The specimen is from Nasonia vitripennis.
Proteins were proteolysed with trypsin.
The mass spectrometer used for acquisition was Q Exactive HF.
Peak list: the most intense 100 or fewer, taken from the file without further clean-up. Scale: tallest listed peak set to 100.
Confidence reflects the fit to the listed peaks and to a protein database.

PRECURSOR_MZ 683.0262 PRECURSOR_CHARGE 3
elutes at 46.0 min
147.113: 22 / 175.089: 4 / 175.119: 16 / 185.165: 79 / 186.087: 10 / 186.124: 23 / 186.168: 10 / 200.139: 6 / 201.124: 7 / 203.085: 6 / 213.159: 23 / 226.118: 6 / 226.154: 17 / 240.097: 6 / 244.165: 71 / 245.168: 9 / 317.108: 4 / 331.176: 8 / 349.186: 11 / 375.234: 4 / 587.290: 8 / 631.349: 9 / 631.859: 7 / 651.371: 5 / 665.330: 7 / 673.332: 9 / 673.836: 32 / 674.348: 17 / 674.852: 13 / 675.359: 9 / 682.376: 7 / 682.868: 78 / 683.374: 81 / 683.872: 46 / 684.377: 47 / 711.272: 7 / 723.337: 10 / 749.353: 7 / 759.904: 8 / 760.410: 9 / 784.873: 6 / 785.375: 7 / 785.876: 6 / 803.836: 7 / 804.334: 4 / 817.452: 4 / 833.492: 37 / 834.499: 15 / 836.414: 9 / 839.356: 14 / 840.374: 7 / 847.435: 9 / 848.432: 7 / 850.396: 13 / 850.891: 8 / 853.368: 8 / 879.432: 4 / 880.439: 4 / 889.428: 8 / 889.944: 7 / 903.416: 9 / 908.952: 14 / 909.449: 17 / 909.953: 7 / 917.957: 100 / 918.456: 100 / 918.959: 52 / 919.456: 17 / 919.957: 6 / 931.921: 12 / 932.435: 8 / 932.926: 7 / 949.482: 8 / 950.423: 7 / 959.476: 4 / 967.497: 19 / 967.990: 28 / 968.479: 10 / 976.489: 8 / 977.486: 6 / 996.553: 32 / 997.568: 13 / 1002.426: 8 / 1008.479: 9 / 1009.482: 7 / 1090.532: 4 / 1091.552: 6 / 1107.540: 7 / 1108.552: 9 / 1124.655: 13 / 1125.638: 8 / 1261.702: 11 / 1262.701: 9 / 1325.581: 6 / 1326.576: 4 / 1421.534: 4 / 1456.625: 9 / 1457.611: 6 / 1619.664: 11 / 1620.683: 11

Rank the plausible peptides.
IVGGSDAADHKYPYVVSIR - 99%

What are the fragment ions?
175.12  y1
375.23  y3
833.49  y7
996.55  y8
1124.66  y9
1261.70  y10
631.35  y10^2
759.90  y13^2
917.96  y17^2
967.50  y18^2
213.16  b2
880.44  b17^2
908.95  y17-H2O^2
909.45  y17-NH3^2
185.17  a2
317.11  int. GGSD
186.17  a2 13C
760.41  y13^2 13C
834.50  y7 13C
909.95  y17-NH3^2 13C
918.46  y17^2 13C
918.96  y17^2 13C2
919.46  y17^2 13C3
967.99  y18^2 13C
1262.70  y10 13C